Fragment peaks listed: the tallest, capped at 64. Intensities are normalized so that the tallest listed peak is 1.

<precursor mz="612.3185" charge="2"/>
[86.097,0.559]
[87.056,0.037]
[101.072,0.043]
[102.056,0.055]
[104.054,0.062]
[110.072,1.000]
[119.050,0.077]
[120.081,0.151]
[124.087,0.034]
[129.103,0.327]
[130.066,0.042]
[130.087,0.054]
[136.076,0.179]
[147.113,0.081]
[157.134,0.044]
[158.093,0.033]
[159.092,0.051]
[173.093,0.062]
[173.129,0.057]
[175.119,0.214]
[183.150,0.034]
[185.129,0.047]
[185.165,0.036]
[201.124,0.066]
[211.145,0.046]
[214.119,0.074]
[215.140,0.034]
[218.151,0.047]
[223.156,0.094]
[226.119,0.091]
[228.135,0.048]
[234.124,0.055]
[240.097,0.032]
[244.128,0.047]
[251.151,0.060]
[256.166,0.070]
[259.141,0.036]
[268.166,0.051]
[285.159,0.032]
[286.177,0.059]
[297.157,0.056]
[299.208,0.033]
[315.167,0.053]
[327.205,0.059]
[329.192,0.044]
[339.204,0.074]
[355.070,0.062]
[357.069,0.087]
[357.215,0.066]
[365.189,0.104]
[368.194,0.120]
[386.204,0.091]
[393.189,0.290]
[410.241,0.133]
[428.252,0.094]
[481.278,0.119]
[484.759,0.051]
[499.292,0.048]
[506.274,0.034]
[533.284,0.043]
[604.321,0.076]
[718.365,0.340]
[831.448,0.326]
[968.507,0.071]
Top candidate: [+27.9949]-NLHINAWATR - moderate
Peaks accounted for: Imm-H at 110.072, Imm-L/I at 86.097, y6 at 718.365, y7 at 831.448, b3 at 393.189, y1 at 175.119, internal-LH-28 at 223.156, y5 at 604.321, y8 at 968.507, internal-AT at 173.093, internal-LH at 251.151, Imm-W at 159.092, y8^2 at 484.759, a2 at 228.135, y3-18 at 329.192, y4 at 533.284, Imm-N at 87.056, y2-17 at 259.141, b4 at 506.274, y1-17 at 158.093

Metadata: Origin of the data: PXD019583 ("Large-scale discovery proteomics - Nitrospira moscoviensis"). The biological source of the sample is Nitrospira moscoviensis. Conditions of this sample: strain: M-1; genome: NZ_CP011801.1; material: cells; medium: NOB mineral salts medium with nitrite; setting: membrane bioreactor, steady state; extract: membrane protein fraction (DDM solubilised). The protease used was trypsin. Instrument | Q Exactive.